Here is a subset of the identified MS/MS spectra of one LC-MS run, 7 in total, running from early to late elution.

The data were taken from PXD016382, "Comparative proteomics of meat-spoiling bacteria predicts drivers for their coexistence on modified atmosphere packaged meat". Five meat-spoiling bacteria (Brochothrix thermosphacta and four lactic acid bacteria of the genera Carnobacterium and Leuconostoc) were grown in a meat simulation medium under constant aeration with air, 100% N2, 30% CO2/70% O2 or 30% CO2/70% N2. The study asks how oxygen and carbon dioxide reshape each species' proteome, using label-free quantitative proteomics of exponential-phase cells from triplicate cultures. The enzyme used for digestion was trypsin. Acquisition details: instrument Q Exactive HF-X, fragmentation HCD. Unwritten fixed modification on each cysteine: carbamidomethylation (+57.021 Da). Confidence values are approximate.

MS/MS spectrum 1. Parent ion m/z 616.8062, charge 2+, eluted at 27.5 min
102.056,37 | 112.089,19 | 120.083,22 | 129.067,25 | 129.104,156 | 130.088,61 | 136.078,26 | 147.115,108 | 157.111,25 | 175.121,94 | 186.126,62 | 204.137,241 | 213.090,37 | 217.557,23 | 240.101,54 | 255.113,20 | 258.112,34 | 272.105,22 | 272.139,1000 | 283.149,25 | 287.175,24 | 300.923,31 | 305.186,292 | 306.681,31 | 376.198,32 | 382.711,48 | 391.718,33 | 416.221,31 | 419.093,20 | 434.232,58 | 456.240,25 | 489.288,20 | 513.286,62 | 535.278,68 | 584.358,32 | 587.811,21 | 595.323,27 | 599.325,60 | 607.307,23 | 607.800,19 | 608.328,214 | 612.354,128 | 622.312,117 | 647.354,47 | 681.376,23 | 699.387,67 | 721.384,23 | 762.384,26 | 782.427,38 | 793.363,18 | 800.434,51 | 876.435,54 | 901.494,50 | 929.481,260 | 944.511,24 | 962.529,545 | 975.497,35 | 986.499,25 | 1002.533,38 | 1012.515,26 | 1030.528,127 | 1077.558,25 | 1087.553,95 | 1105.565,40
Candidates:
- EQVNDGTLSNR (confidence 0.98)
PTMs: none
Elemental formula: C48H81N17O21
Error: +15.0 ppm
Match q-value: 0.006
Assigned peaks:
102.056,37 a1 | 112.089,19 imm R-17 | 120.083,22 none | 129.067,25 none | 129.104,156 none | 130.088,61 none | 136.078,26 none | 147.115,108 none | 157.111,25 y1-18 | 175.121,94 y1 | 186.126,62 none | 204.137,241 none | 213.090,37 none | 217.557,23 none | 240.101,54 b2-18 | 255.113,20 none | 258.112,34 b2 | 272.105,22 none | 272.139,1000 y2-17 | 283.149,25 none | 287.175,24 none | 300.923,31 none | 305.186,292 none | 306.681,31 none | 376.198,32 y3 | 382.711,48 none | 391.718,33 none | 416.221,31 internal-TLSN | 419.093,20 none | 434.232,58 none | 456.240,25 none | 489.288,20 y4 | 513.286,62 none | 535.278,68 none | 584.358,32 none | 587.811,21 none | 595.323,27 none | 599.325,60 none | 607.307,23 none | 607.800,19 prec-18^2+ | 608.328,214 none | 612.354,128 none | 622.312,117 none | 647.354,47 y6 | 681.376,23 none | 699.387,67 none | 721.384,23 none | 762.384,26 y7 | 782.427,38 none | 793.363,18 none | 800.434,51 none | 876.435,54 y8 | 901.494,50 none | 929.481,260 none | 944.511,24 none | 962.529,545 none | 975.497,35 y9 | 986.499,25 none | 1002.533,38 none | 1012.515,26 none | 1030.528,127 none | 1077.558,25 none | 1087.553,95 none | 1105.565,40 none

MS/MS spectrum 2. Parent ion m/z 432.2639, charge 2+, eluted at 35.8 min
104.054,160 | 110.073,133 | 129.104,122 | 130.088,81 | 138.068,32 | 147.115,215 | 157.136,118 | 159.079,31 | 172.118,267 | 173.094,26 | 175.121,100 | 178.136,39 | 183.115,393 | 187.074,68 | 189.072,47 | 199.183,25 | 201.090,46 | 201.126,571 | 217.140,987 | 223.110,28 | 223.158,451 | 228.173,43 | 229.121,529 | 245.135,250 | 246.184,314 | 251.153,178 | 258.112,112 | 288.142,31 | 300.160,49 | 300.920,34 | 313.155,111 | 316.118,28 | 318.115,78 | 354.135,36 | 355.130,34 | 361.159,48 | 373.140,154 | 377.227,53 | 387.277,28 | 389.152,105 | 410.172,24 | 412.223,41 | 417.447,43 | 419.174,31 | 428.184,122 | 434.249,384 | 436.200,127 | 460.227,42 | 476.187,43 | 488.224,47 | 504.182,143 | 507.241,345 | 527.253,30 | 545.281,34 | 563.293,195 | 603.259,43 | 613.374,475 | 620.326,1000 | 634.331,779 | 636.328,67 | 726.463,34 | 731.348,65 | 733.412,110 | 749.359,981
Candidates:
- HIPELVR (confidence 0.90)
PTMs: none
Elemental formula: C39H66N12O10
Error: +12.4 ppm
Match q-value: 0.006
Assigned peaks:
104.054,160 none | 110.073,133 imm H | 129.104,122 none | 130.088,81 none | 138.068,32 none | 147.115,215 none | 157.136,118 none | 159.079,31 none | 172.118,267 none | 173.094,26 none | 175.121,100 y1 | 178.136,39 none | 183.115,393 none | 187.074,68 none | 189.072,47 none | 199.183,25 none | 201.090,46 none | 201.126,571 none | 217.140,987 none | 223.110,28 none | 223.158,451 a2 | 228.173,43 none | 229.121,529 none | 245.135,250 none | 246.184,314 none | 251.153,178 b2 | 258.112,112 none | 288.142,31 none | 300.160,49 none | 300.920,34 none | 313.155,111 none | 316.118,28 none | 318.115,78 none | 354.135,36 none | 355.130,34 none | 361.159,48 none | 373.140,154 none | 377.227,53 none | 387.277,28 y3 | 389.152,105 none | 410.172,24 none | 412.223,41 none | 417.447,43 none | 419.174,31 none | 428.184,122 none | 434.249,384 none | 436.200,127 none | 460.227,42 none | 476.187,43 none | 488.224,47 none | 504.182,143 none | 507.241,345 none | 527.253,30 none | 545.281,34 none | 563.293,195 none | 603.259,43 none | 613.374,475 y5 | 620.326,1000 none | 634.331,779 none | 636.328,67 none | 726.463,34 y6 | 731.348,65 none | 733.412,110 none | 749.359,981 none
Looks chimeric with: MILATCR, charge 2, m/z 432.73; its peaks: b2 245.135, y3 436.200, y4 507.241, y5 620.326, y6 733.412

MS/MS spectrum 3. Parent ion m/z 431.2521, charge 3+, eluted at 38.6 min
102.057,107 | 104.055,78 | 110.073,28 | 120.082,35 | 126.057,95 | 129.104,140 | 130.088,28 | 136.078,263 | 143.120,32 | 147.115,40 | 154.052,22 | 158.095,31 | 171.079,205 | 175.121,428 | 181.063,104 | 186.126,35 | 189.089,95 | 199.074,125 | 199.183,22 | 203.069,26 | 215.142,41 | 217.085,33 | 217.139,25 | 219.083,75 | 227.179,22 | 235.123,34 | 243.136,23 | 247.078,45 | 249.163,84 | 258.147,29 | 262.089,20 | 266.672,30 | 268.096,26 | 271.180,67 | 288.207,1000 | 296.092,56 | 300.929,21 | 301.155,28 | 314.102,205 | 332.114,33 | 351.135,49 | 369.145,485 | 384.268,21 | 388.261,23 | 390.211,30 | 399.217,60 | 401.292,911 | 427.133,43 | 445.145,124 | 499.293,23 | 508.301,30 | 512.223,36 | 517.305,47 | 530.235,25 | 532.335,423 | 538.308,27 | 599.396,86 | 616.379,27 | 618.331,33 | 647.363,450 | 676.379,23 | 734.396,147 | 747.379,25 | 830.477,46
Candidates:
- YLGKDVVELQK (confidence 0.90)
PTMs: none
Elemental formula: C59H98N14O18
Error: +12.5 ppm
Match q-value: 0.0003
Assigned peaks:
102.057,107 imm E | 104.055,78 none | 110.073,28 none | 120.082,35 none | 126.057,95 none | 129.104,140 y1-18 | 130.088,28 y1-17 | 136.078,263 imm Y | 143.120,32 none | 147.115,40 y1 | 154.052,22 none | 158.095,31 none | 171.079,205 none | 175.121,428 none | 181.063,104 none | 186.126,35 none | 189.089,95 none | 199.074,125 none | 199.183,22 none | 203.069,26 none | 215.142,41 none | 217.085,33 none | 217.139,25 none | 219.083,75 none | 227.179,22 none | 235.123,34 none | 243.136,23 none | 247.078,45 none | 249.163,84 a2 | 258.147,29 y2-17 | 262.089,20 none | 266.672,30 none | 268.096,26 none | 271.180,67 none | 288.207,1000 none | 296.092,56 none | 300.929,21 none | 301.155,28 none | 314.102,205 none | 332.114,33 none | 351.135,49 none | 369.145,485 none | 384.268,21 none | 388.261,23 y3 | 390.211,30 none | 399.217,60 none | 401.292,911 none | 427.133,43 none | 445.145,124 none | 499.293,23 y4-18 | 508.301,30 y9^2+ | 512.223,36 none | 517.305,47 y4 | 530.235,25 none | 532.335,423 none | 538.308,27 none | 599.396,86 none | 616.379,27 y5 | 618.331,33 none | 647.363,450 none | 676.379,23 b6 | 734.396,147 none | 747.379,25 none | 830.477,46 y7
Looks chimeric with: ESDMILR, charge 2, m/z 432.22; its peaks: y1 175.121, b2 217.085, y2 288.207, b3 332.114, y3 401.292, y4 532.335, y5 647.363, y6 734.396

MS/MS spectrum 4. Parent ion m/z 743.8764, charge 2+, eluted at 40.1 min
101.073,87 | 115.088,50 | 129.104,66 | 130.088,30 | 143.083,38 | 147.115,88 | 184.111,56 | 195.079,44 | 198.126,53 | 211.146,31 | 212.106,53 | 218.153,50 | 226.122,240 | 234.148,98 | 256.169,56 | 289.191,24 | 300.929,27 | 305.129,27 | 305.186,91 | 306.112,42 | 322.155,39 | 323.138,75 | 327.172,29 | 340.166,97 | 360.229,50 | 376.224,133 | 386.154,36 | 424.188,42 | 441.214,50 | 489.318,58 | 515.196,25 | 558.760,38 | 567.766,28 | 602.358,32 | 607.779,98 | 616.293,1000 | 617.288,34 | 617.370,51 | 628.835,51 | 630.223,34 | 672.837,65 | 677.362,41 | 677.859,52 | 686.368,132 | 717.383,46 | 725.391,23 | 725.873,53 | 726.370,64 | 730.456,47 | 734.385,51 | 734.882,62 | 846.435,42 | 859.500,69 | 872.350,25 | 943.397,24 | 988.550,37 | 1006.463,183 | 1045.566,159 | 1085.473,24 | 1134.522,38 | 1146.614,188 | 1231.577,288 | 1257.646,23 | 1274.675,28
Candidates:
- AAIPQCEDIEAAAK (confidence 0.99)
PTMs: only the fixed ones
Elemental formula: C62H103N17O23S
Error: +16.7 ppm
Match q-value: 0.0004
Assigned peaks:
101.073,87 imm Q | 115.088,50 a2 | 129.104,66 y1-18 | 130.088,30 y1-17 | 143.083,38 b2 | 147.115,88 y1 | 184.111,56 none | 195.079,44 none | 198.126,53 internal-PQ-28 | 211.146,31 internal-IP | 212.106,53 none | 218.153,50 y2 | 226.122,240 internal-PQ | 234.148,98 none | 256.169,56 b3 | 289.191,24 y3 | 300.929,27 none | 305.129,27 none | 305.186,91 none | 306.112,42 none | 322.155,39 none | 323.138,75 none | 327.172,29 none | 340.166,97 none | 360.229,50 y4 | 376.224,133 none | 386.154,36 internal-PQC | 424.188,42 none | 441.214,50 none | 489.318,58 none | 515.196,25 internal-PQCE | 558.760,38 y10-18^2+ | 567.766,28 y10^2+ | 602.358,32 y6 | 607.779,98 y11-17^2+ | 616.293,1000 y11^2+ | 617.288,34 none | 617.370,51 none | 628.835,51 none | 630.223,34 internal-PQCED | 672.837,65 y12^2+ | 677.362,41 none | 677.859,52 none | 686.368,132 none | 717.383,46 y7 | 725.391,23 none | 725.873,53 none | 726.370,64 none | 730.456,47 none | 734.385,51 none | 734.882,62 none | 846.435,42 y8 | 859.500,69 none | 872.350,25 none | 943.397,24 none | 988.550,37 none | 1006.463,183 y9 | 1045.566,159 none | 1085.473,24 none | 1134.522,38 y10 | 1146.614,188 none | 1231.577,288 y11 | 1257.646,23 none | 1274.675,28 none

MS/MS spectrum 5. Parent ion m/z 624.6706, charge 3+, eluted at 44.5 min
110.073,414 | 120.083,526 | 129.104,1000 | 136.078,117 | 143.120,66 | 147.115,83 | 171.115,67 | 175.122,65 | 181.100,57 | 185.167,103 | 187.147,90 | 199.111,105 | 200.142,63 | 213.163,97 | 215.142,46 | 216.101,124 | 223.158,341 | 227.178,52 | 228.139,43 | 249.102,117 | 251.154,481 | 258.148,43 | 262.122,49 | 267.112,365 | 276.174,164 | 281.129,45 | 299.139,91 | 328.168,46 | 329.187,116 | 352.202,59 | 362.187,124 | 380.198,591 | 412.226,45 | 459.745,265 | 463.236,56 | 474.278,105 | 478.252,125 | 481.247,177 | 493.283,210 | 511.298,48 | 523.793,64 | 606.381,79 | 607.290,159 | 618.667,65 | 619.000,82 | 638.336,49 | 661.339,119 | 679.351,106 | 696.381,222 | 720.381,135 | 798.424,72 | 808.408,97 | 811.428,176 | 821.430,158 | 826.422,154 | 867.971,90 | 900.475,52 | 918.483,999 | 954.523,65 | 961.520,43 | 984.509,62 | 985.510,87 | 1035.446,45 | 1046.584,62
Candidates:
- HLTEPTFKPTIEAMTR (confidence 0.99)
PTMs: none
Elemental formula: C83H134N22O25S
Error: +15.4 ppm
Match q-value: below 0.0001
Assigned peaks:
110.073,414 imm H | 120.083,526 imm F | 129.104,1000 none | 136.078,117 none | 143.120,66 none | 147.115,83 none | 171.115,67 internal-PT-28 | 175.122,65 y1 | 181.100,57 internal-PT-18 | 185.167,103 none | 187.147,90 internal-LT-28 | 199.111,105 internal-PT | 200.142,63 none | 213.163,97 none | 215.142,46 internal-LT | 216.101,124 none | 223.158,341 a2 | 227.178,52 none | 228.139,43 none | 249.102,117 none | 251.154,481 b2 | 258.148,43 none | 262.122,49 none | 267.112,365 none | 276.174,164 internal-FK | 281.129,45 none | 299.139,91 none | 328.168,46 none | 329.187,116 none | 352.202,59 b3 | 362.187,124 none | 380.198,591 none | 412.226,45 none | 459.745,265 y8^2+ | 463.236,56 b4-18 | 474.278,105 internal-PTFK | 478.252,125 y4 | 481.247,177 b4 | 493.283,210 none | 511.298,48 none | 523.793,64 y9^2+ | 606.381,79 none | 607.290,159 y5 | 618.667,65 prec-18^3+ | 619.000,82 prec-17^3+ | 638.336,49 none | 661.339,119 b6-18 | 679.351,106 b6 | 696.381,222 y12^2+ | 720.381,135 y6 | 798.424,72 a7 | 808.408,97 b7-18 | 811.428,176 y14^2+ | 821.430,158 y7 | 826.422,154 b7 | 867.971,90 y15^2+ | 900.475,52 y8-18 | 918.483,999 y8 | 954.523,65 b8 | 961.520,43 none | 984.509,62 none | 985.510,87 none | 1035.446,45 none | 1046.584,62 y9

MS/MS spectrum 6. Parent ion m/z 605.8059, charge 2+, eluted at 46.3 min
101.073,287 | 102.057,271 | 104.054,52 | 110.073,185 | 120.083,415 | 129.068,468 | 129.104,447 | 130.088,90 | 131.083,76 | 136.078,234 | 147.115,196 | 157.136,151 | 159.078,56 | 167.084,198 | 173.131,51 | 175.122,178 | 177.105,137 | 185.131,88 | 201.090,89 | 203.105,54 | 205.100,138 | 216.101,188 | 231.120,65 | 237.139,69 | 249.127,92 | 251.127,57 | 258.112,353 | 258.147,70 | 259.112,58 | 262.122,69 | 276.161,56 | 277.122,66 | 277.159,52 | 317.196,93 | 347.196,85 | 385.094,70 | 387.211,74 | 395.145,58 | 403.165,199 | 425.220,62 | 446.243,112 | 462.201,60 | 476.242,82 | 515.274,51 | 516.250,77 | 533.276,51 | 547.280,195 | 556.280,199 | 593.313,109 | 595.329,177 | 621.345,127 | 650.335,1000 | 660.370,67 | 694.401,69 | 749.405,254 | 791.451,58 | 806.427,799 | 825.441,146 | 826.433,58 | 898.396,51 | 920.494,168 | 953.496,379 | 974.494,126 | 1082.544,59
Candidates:
- GAEFGVGFEAAR (confidence 0.99)
PTMs: none
Elemental formula: C54H79N15O17
Error: +16.0 ppm
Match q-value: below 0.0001
Assigned peaks:
101.073,287 a2 | 102.057,271 imm E | 104.054,52 none | 110.073,185 none | 120.083,415 imm F | 129.068,468 b2 | 129.104,447 none | 130.088,90 none | 131.083,76 none | 136.078,234 none | 147.115,196 none | 157.136,151 none | 159.078,56 none | 167.084,198 none | 173.131,51 none | 175.122,178 y1 | 177.105,137 internal-FG-28 | 185.131,88 none | 201.090,89 internal-AE | 203.105,54 none | 205.100,138 internal-FG | 216.101,188 none | 231.120,65 none | 237.139,69 none | 249.127,92 internal-EF-28 | 251.127,57 none | 258.112,353 b3 | 258.147,70 none | 259.112,58 internal-EF-18 | 262.122,69 none | 276.161,56 none | 277.122,66 internal-EF | 277.159,52 none | 317.196,93 y3 | 347.196,85 none | 385.094,70 none | 387.211,74 none | 395.145,58 none | 403.165,199 none | 425.220,62 none | 446.243,112 y4 | 462.201,60 b5 | 476.242,82 none | 515.274,51 none | 516.250,77 none | 533.276,51 none | 547.280,195 none | 556.280,199 none | 593.313,109 y5 | 595.329,177 none | 621.345,127 none | 650.335,1000 y6 | 660.370,67 none | 694.401,69 none | 749.405,254 y7 | 791.451,58 none | 806.427,799 y8 | 825.441,146 none | 826.433,58 none | 898.396,51 none | 920.494,168 none | 953.496,379 y9 | 974.494,126 none | 1082.544,59 y10

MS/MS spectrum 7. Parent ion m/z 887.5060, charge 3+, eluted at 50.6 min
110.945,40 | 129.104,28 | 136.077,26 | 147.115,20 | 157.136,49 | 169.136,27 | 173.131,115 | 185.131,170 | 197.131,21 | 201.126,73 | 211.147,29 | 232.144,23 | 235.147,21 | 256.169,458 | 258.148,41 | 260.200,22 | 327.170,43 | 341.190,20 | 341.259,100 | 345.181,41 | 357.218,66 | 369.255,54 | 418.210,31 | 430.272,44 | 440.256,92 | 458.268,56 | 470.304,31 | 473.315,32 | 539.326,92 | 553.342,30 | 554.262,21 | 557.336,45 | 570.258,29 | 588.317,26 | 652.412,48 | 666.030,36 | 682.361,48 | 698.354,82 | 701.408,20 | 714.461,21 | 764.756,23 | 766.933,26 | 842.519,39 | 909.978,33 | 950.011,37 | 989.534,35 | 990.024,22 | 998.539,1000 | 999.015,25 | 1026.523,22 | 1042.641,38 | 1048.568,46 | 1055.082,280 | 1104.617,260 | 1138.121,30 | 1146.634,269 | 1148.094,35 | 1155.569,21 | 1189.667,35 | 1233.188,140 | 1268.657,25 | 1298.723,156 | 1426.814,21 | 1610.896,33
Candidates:
- IAALPVGANDKPNEEVTVQQINVIK (confidence 0.90)
PTMs: none
Elemental formula: C117H198N32O38
Error: +15.7 ppm
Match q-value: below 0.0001
Assigned peaks:
110.945,40 none | 129.104,28 y1-18 | 136.077,26 none | 147.115,20 y1 | 157.136,49 a2 | 169.136,27 none | 173.131,115 none | 185.131,170 b2 | 197.131,21 none | 201.126,73 none | 211.147,29 none | 232.144,23 none | 235.147,21 none | 256.169,458 b3 | 258.148,41 none | 260.200,22 y2 | 327.170,43 none | 341.190,20 none | 341.259,100 y3-18 | 345.181,41 none | 357.218,66 none | 369.255,54 b4 | 418.210,31 none | 430.272,44 none | 440.256,92 none | 458.268,56 none | 470.304,31 none | 473.315,32 y4 | 539.326,92 none | 553.342,30 none | 554.262,21 internal-PVGAND | 557.336,45 none | 570.258,29 none | 588.317,26 none | 652.412,48 none | 666.030,36 none | 682.361,48 none | 698.354,82 none | 701.408,20 none | 714.461,21 y6 | 764.756,23 none | 766.933,26 none | 842.519,39 y7 | 909.978,33 none | 950.011,37 none | 989.534,35 none | 990.024,22 none | 998.539,1000 none | 999.015,25 none | 1026.523,22 none | 1042.641,38 y9 | 1048.568,46 y19^2+ | 1055.082,280 none | 1104.617,260 none | 1138.121,30 y21-17^2+ | 1146.634,269 y21^2+ | 1148.094,35 none | 1155.569,21 none | 1189.667,35 none | 1233.188,140 none | 1268.657,25 none | 1298.723,156 none | 1426.814,21 none | 1610.896,33 y14